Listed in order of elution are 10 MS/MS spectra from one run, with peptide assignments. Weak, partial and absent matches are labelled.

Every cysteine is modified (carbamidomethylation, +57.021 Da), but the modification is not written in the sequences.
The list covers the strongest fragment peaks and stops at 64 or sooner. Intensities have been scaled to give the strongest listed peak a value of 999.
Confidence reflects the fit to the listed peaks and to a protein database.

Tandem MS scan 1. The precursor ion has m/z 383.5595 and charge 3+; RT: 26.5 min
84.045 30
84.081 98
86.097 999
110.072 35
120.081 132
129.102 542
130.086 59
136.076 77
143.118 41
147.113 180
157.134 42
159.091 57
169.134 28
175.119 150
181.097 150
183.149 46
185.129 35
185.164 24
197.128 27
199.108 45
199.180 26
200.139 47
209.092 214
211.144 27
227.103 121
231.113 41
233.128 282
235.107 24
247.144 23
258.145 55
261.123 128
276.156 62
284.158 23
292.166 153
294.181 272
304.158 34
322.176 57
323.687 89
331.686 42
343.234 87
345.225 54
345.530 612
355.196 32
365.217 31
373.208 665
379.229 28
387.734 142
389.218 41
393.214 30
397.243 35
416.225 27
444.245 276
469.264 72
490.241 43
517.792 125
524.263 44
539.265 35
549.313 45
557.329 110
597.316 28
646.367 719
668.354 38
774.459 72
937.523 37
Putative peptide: LPYKPGFAVR picked at isotope +1, 99%
Chemical formula: C56H86N14O12
Measured neutral mass: 1147.657 Da (M+1 peak)
Fragment assignments: 175.119 [y(1)]; 345.225 [y(3)]; 549.313 [y(5)]; 646.367 [y(6)]; 323.687 [y(6) 2+]; 774.459 [y(7)]; 387.734 [y(7) 2+]; 937.523 [y(8)]; 469.264 [y(8) 2+]; 517.792 [y(9) 2+]; 345.530 [y(9) 3+]; 211.144 [b(2)]; 183.149 [a(2)]; 389.218 [int PYK]; 84.081 [immonium K-NH3]; 86.097 [immonium L/I]; 120.081 [immonium F]; 136.076 [immonium Y]

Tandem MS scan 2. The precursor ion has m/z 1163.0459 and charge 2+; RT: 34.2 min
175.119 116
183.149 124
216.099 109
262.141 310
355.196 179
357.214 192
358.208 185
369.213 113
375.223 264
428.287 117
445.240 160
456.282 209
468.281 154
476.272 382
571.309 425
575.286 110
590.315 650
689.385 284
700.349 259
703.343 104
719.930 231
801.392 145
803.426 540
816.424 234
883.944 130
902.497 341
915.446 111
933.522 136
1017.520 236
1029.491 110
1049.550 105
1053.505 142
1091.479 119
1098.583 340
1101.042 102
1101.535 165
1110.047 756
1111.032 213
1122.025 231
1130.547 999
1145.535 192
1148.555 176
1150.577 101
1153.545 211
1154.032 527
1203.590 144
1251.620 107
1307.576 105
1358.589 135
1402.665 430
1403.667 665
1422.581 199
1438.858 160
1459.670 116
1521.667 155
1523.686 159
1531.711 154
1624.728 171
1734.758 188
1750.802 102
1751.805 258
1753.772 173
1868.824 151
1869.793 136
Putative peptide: KVEVDETNNM(ox)MDVNVNTLDK picked at isotope +1, 95% or KVEVDETNNMM(ox)DVNVNTLDK picked at isotope +1, 5%
Chemical formula: C94H158N26O38S2
Measured neutral mass: 2324.077 Da (M+1 peak)
Fragment assignments, taking the likeliest candidate: 262.141 [y(2)]; 375.223 [y(3)]; 476.272 [y(4)]; 590.315 [y(5)]; 689.385 [y(6)]; 803.426 [y(7)]; 902.497 [y(8)]; 1017.520 [y(9)]; 1148.555 [y(10)]; 1523.686 [y(13)]; 1624.728 [y(14)]; 1753.772 [y(15)]; 1868.824 [y(16)]; 357.214 [b(3)]; 456.282 [b(4)]; 571.309 [b(5)]; 700.349 [b(6)]; 801.392 [b(7)]; 915.446 [b(8)]; 1029.491 [b(9)]; 1307.576 [b(11)]; 1422.581 [b(12)]; 1521.667 [b(13)]; 1734.758 [b(15)]; 1130.547 [y(10)-H2O]; 1358.589 [b(12)-CH4SO]; 428.287 [a(4)]; 1153.545 [parent-H2O 2+]; 1154.032 [parent-NH3 2+]; 216.099 [int TN]

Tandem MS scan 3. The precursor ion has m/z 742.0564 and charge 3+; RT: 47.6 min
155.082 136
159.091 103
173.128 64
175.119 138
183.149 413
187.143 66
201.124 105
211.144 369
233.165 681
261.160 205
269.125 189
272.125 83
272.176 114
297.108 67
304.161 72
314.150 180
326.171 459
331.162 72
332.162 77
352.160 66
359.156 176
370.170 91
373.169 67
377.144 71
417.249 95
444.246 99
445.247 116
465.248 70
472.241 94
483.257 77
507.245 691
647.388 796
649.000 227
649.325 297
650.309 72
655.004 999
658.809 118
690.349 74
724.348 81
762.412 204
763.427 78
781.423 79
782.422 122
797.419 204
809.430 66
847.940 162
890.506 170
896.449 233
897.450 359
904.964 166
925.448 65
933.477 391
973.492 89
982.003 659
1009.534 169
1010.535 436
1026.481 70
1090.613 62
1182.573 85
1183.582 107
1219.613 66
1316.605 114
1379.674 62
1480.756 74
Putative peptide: FLPGNTLTCETVKDPVIYR picked at isotope +1, 99%
Chemical formula: C100H159N25O30S
Measured neutral mass: 2223.147 Da (M+1 peak)
Fragment assignments: 175.119 [y(1)]; 647.388 [y(5)]; 762.412 [y(6)]; 890.506 [y(7)]; 1090.613 [y(9)]; 690.349 [y(11) 2+]; 1480.756 [y(12)]; 797.419 [y(13) 2+]; 847.940 [y(14) 2+]; 904.964 [y(15) 2+]; 933.477 [y(16) 2+]; 982.003 [y(17) 2+]; 655.004 [y(17) 3+]; 261.160 [b(2)]; 896.449 [y(15)-NH3 2+]; 973.492 [y(17)-NH3 2+]; 1316.605 [b(12)-NH3]; 233.165 [a(2)]; 269.125 [int PGN]; 370.170 [int PGNT]; 444.246 [int TVKD]; 483.257 [int PGNTL]

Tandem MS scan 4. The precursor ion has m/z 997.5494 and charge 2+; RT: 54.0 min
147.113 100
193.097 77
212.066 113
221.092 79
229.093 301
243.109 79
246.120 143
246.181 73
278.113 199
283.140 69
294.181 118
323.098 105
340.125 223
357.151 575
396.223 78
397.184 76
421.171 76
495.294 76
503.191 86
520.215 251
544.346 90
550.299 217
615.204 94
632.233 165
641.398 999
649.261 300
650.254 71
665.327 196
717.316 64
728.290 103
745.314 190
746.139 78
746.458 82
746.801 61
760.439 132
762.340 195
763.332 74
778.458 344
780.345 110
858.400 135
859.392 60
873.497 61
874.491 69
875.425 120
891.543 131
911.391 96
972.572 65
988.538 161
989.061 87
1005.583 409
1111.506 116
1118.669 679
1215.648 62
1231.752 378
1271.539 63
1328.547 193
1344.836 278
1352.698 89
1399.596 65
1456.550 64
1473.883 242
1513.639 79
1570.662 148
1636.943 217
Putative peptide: NNQYELILNIHPGQIVK picked at isotope +1, 99%
Chemical formula: C90H145N25O26
Measured neutral mass: 1993.084 Da (M+1 peak)
Fragment assignments: 147.113 [y(1)]; 246.181 [y(2)]; 544.346 [y(5)]; 641.398 [y(6)]; 778.458 [y(7)]; 891.543 [y(8)]; 1005.583 [y(9)]; 1118.669 [y(10)]; 1231.752 [y(11)]; 1344.836 [y(12)]; 1473.883 [y(13)]; 1636.943 [y(14)]; 229.093 [b(2)]; 357.151 [b(3)]; 520.215 [b(4)]; 649.261 [b(5)]; 762.340 [b(6)]; 875.425 [b(7)]; 1215.648 [b(10)]; 1352.698 [b(11)]; 874.491 [y(15)-NH3 2+]; 212.066 [b(2)-NH3]; 340.125 [b(3)-NH3]; 503.191 [b(4)-NH3]; 632.233 [b(5)-NH3]; 745.314 [b(6)-NH3]; 858.400 [b(7)-NH3]; 988.538 [parent-NH3 2+]; 243.109 [int NQ]; 283.140 [int PGQ]; 396.223 [int PGQI]; 421.171 [int QYE]; 495.294 [int PGQIV]

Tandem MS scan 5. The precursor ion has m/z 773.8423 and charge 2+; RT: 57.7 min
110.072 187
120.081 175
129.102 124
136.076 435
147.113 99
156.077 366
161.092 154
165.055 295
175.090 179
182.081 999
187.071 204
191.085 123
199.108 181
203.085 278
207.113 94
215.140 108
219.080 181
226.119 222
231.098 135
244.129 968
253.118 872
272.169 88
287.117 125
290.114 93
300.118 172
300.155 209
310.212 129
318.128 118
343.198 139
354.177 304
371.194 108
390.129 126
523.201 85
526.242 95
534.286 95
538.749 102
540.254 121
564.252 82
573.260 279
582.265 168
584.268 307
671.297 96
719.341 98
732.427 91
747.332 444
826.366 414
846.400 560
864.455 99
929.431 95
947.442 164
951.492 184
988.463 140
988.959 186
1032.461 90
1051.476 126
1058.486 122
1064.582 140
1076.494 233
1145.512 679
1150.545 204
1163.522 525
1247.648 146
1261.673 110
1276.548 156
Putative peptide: MAMLHYVTESMAY, 99%
Chemical formula: C68H103N15O20S3
Measured neutral mass: 1545.670 Da
Fragment assignments: 182.081 [y(1)]; 253.118 [y(2)]; 203.085 [b(2)]; 584.268 [b(5)]; 747.332 [b(6)]; 846.400 [b(7)]; 947.442 [b(8)]; 1076.494 [b(9)]; 538.749 [b(9) 2+]; 1163.522 [b(10)]; 582.265 [b(10) 2+]; 929.431 [b(8)-H2O]; 1058.486 [b(9)-H2O]; 1145.512 [b(10)-H2O]; 573.260 [b(10)-H2O 2+]; 1276.548 [b(11)-H2O]; 175.090 [a(2)]; 719.341 [a(6)]; 191.085 [int SM-CO]; 219.080 [int SM]; 231.098 [int TE]; 290.114 [int SMA]; 300.118 [int TES-H2O]; 318.128 [int TES]; 110.072 [immonium H]; 136.076 [immonium Y]

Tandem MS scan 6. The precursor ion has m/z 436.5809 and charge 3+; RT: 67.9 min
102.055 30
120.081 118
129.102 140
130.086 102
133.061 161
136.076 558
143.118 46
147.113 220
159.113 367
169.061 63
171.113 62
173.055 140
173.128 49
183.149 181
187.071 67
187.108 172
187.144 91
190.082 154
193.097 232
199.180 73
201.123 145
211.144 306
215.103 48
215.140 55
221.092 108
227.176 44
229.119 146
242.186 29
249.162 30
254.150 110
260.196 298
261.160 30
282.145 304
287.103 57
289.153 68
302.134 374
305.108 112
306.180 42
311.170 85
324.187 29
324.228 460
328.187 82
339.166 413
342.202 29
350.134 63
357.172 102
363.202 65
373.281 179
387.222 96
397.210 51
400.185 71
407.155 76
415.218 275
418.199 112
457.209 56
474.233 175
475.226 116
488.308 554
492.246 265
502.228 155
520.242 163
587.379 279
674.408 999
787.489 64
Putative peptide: EGLGYISVDLLK picked at isotope +1, 99%
Chemical formula: C60H99N13O19
Measured neutral mass: 1306.721 Da (M+1 peak)
Fragment assignments: 147.113 [y(1)]; 260.196 [y(2)]; 373.281 [y(3)]; 187.144 [y(3) 2+]; 488.308 [y(4)]; 587.379 [y(5)]; 674.408 [y(6)]; 787.489 [y(7)]; 187.071 [b(2)]; 520.242 [b(5)]; 129.102 [y(1)-H2O]; 130.086 [y(1)-NH3]; 242.186 [y(2)-H2O]; 169.061 [b(2)-H2O]; 282.145 [b(3)-H2O]; 339.166 [b(4)-H2O]; 502.228 [b(5)-H2O]; 102.055 [a(1)]; 492.246 [a(5)]; 143.118 [int GL-CO]; 159.113 [int SV-CO]; 171.113 [int GL]; 173.128 [int IS-CO]; 187.108 [int SV]; 193.097 [int GY-CO]; 199.180 [int LL-CO]; 201.123 [int IS]; 215.103 [int VD]; 221.092 [int GY]; 227.176 [int LL]; 229.119 [int DL]; 302.134 [int SVD]; 328.187 [int VDL]; 342.202 [int DLL]; 415.218 [int ISVD]; 136.076 [immonium Y]

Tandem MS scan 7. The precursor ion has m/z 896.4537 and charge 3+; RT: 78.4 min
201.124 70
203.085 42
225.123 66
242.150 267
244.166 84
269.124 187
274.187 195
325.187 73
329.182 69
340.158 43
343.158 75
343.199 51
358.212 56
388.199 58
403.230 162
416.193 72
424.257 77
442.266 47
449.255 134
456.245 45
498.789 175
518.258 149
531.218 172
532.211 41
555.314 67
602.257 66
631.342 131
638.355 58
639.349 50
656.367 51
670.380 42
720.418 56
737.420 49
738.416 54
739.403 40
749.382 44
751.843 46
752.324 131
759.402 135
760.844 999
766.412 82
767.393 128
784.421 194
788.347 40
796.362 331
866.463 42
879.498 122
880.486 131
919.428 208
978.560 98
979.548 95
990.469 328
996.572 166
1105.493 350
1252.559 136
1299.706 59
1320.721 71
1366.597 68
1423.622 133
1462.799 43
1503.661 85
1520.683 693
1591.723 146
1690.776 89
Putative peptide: IQTVLDNLVVAPGNFDACQLDEVR picked at isotope +1, 99%
Chemical formula: C116H188N32O39S
Measured neutral mass: 2686.339 Da (M+1 peak)
Fragment assignments: 274.187 [y(2)]; 403.230 [y(3)]; 518.258 [y(4)]; 631.342 [y(5)]; 759.402 [y(6)]; 919.428 [y(7)]; 990.469 [y(8)]; 1105.493 [y(9)]; 1252.559 [y(10)]; 1366.597 [y(11)]; 1423.622 [y(12)]; 1520.683 [y(13)]; 760.844 [y(13) 2+]; 1591.723 [y(14)]; 796.362 [y(14) 2+]; 1690.776 [y(15)]; 242.150 [b(2)]; 343.199 [b(3)]; 442.266 [b(4)]; 670.380 [b(6)]; 784.421 [b(7)]; 996.572 [b(9)]; 1503.661 [y(13)-NH3]; 751.843 [y(13)-H2O 2+]; 752.324 [y(13)-NH3 2+]; 225.123 [b(2)-NH3]; 325.187 [b(3)-H2O]; 424.257 [b(4)-H2O]; 766.412 [b(7)-H2O]; 767.393 [b(7)-NH3]; 879.498 [b(8)-H2O]; 880.486 [b(8)-NH3]; 978.560 [b(9)-H2O]; 979.548 [b(9)-NH3]; 201.124 [int TV]; 269.124 [int PGN]; 329.182 [int QTV]; 416.193 [int PGNF]; 456.245 [int LDNL]; 531.218 [int PGNFD]; 602.257 [int PGNFDA]

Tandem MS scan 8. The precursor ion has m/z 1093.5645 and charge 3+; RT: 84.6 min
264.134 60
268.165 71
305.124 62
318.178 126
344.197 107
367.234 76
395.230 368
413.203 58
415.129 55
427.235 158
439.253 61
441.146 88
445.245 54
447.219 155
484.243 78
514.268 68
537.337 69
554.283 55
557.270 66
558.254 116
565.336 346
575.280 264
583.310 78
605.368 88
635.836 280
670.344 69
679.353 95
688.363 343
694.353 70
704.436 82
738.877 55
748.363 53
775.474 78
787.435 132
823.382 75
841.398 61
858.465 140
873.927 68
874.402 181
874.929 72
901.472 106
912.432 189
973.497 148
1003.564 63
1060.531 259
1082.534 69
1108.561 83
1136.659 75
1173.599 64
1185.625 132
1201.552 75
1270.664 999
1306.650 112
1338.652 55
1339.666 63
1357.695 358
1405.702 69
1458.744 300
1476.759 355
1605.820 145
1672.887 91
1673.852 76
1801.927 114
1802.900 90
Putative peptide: GIPSPIPIVEDASEAPVFTSPLSDAVIQEGNK picked at isotope +1, 99%
Chemical formula: C146H233N35O50
Measured neutral mass: 3277.672 Da (M+1 peak)
Fragment assignments: 318.178 [y(3)]; 447.219 [y(4)]; 575.280 [y(5)]; 688.363 [y(6)]; 787.435 [y(7)]; 858.465 [y(8)]; 973.497 [y(9)]; 1060.531 [y(10)]; 1173.599 [y(11)]; 1270.664 [y(12)]; 635.836 [y(12) 2+]; 1357.695 [y(13)]; 679.353 [y(13) 2+]; 1458.744 [y(14)]; 1605.820 [y(15)]; 1801.927 [y(17)]; 901.472 [y(17) 2+]; 268.165 [b(3)]; 565.336 [b(6)]; 775.474 [b(8)]; 1476.759 [b(15)]; 1672.887 [b(17)]; 557.270 [y(5)-H2O]; 558.254 [y(5)-NH3]; 670.344 [y(6)-H2O]; 537.337 [a(6)]; 344.197 [int PVF]; 395.230 [int IPSP]; 413.203 [int PLSD]; 439.253 [int PIVE]; 445.245 [int PVFT]; 484.243 [int PLSDA]; 554.283 [int PIVED]; 583.310 [int PLSDAV]; 605.368 [int PSPIPI]

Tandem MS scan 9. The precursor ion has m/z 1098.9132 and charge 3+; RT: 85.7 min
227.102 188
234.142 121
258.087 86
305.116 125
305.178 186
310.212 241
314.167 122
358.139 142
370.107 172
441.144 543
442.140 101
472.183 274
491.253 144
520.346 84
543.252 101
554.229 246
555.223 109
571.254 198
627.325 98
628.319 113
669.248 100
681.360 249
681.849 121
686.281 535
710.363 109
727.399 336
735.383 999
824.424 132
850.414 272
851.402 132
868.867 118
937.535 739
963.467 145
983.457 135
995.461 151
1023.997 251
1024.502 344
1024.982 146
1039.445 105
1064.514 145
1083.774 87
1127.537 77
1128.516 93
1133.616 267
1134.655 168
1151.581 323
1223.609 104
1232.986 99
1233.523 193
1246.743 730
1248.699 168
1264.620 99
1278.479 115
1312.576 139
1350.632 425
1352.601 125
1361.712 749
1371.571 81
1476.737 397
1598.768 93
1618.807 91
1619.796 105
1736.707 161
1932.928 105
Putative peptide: VKEEIQPIPVIPEMNVDPLSTLDPFWASK picked at isotope +2, 90%
Chemical formula: C152H238N34O45S
Measured neutral mass: 3293.718 Da (M+2 peak)
Fragment assignments: 234.142 [y(2)]; 735.383 [y(6)]; 850.414 [y(7)]; 1151.581 [y(10)]; 1361.712 [y(12)]; 681.360 [y(12) 2+]; 1476.737 [y(13)]; 1023.997 [y(18) 2+]; 727.399 [b(6)]; 937.535 [b(8)]; 1246.743 [b(11)]; 227.102 [int PE]; 310.212 [int IPV]; 472.183 [int PEMN]; 520.346 [int PIPVI]; 571.254 [int PEMNV]; 686.281 [int PEMNVD]; 1024.502 [y(18) 2+ 13C]

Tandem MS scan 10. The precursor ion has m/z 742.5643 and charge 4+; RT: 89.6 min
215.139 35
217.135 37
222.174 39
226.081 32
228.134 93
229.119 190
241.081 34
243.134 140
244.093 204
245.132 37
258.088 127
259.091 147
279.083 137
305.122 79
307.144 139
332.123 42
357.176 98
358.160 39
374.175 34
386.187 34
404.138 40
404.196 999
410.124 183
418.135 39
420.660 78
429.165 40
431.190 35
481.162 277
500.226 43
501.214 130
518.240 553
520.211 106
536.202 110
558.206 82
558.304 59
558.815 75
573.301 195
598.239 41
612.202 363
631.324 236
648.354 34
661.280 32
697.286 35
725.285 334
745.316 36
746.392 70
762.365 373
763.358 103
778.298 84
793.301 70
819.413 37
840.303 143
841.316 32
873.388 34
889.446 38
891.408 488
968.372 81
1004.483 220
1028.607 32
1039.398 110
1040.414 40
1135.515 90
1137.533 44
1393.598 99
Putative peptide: M(ox)MMAMIDQACSSTVEEMLEMLNPCK picked at isotope +1, 75% or MM(ox)MAMIDQACSSTVEEMLEMLNPCK picked at isotope +1, 25%
Measured neutral mass: 2966.228 Da (M+1 peak)
Fragment assignments, taking the likeliest candidate: 307.144 [y(2)]; 404.196 [y(3)]; 518.240 [y(4)]; 631.324 [y(5)]; 762.365 [y(6)]; 891.408 [y(7)]; 1004.483 [y(8)]; 279.083 [b(2)]; 410.124 [b(3)]; 481.162 [b(4)]; 612.202 [b(5)]; 725.285 [b(6)]; 968.372 [b(8)]; 386.187 [y(3)-H2O]; 500.226 [y(4)-H2O]; 501.214 [y(4)-NH3]; 697.286 [a(6)]; 215.139 [int LE-CO]; 217.135 [int MI-CO]; 228.134 [int LN]; 229.119 [int ID]; 241.081 [int EE-H2O]; 243.134 [int LE]; 244.093 [int DQ]; 245.132 [int MI]; 258.088 [int PC]; 259.091 [int EE]; 357.176 [int IDQ]; 358.160 [int VEE]; 374.175 [int EML]

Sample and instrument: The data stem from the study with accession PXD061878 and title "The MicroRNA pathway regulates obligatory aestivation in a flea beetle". Derived from Psylliodes chrysocephalus. Sample conditions: material: whole body, adult females (pool of 4). Proteins were digested with trypsin. The mass spectrometer used was Q Exactive, with HCD as the fragmentation method.